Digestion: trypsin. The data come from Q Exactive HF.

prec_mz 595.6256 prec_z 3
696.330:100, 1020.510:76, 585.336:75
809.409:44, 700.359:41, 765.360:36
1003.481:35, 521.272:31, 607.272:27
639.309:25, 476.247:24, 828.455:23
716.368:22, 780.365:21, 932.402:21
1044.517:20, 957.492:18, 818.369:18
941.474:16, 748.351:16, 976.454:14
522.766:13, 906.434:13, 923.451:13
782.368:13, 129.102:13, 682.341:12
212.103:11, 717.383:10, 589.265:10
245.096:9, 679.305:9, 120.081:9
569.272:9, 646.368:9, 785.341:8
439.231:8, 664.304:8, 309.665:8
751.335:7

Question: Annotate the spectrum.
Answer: 476.25 y5, 639.31 y6, 696.33 y7, 809.41 y8, 923.45 y9, 1020.51 y10, 521.27 b5, 309.67 b6 2+, 765.36 b7, 976.45 b9, 129.10 y1-H2O, 679.31 y7-NH3, 906.43 y9-NH3, 1003.48 y10-NH3, 212.10 int. PN, 245.10 int. PM[Oxidation], 569.27 int. PM[Oxidation]PNI

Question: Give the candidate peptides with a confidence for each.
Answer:
- YKGTAPM[Oxidation]PNIGYGSNAK, probability 0.99